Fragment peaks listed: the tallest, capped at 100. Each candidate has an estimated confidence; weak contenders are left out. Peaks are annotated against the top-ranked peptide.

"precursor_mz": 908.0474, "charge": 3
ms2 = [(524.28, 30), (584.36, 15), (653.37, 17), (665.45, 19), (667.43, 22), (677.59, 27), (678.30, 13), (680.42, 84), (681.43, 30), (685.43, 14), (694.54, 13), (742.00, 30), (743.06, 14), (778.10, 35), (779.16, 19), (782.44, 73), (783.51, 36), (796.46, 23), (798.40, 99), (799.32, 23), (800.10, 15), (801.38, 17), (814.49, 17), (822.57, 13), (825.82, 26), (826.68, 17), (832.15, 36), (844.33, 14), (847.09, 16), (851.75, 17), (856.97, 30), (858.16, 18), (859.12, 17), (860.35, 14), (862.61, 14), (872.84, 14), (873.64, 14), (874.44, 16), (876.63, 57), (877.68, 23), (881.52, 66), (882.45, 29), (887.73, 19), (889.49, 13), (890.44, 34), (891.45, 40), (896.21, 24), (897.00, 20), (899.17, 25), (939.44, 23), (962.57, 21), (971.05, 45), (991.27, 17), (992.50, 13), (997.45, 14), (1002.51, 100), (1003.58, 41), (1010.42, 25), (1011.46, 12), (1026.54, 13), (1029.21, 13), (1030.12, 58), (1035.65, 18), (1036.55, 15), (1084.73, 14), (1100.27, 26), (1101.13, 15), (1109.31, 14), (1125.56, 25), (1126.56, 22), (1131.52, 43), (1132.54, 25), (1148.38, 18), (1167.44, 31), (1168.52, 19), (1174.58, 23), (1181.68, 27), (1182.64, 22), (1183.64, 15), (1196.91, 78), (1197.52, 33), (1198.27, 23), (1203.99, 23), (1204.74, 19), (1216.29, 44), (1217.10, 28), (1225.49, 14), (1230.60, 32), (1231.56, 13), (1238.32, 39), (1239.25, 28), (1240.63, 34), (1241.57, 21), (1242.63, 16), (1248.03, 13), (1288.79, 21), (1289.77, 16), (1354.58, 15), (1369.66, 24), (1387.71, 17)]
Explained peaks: y6 782.44 | y7 881.52 | b15^2 971.05 | y19^2 1216.29 | b7-H2O 891.45 | b19^2 1238.32 | y6 iso1 783.51 | y10 1240.63 | b9 or y18^2 1167.44 | y4 524.28 | b11^2 742.00 | b13^2 856.97 | y7 iso1 882.45 | b10^2 677.59 | b18^2 1181.68 | y9 1125.56 | y11 1369.66 | y9 iso1 1126.56 | b20^2 or y20-H2O^2 1288.79 | y10 iso1 1241.57 | b16^2 1035.65 | y5 653.37 | b9^2 584.36 | y11^2 685.43
Best hit: KYPM(ox)EPM(ox)EEWEDDEVEEYITK
Estimated confidence: 90%
PTMs: oxidation on M4 and oxidation on M7
Order not shown by the fragments: K1-Y2, P3-E9, T20-K21

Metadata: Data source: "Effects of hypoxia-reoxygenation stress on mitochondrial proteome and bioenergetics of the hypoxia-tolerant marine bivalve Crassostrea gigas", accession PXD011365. This one is from Magallana gigas. Recorded for this sample: material: gill mitochondria; extract: phosphoprotein-enriched mitochondrial proteins. The peptides result from digestion with trypsin. Fragment tolerance: 0.5 m/z.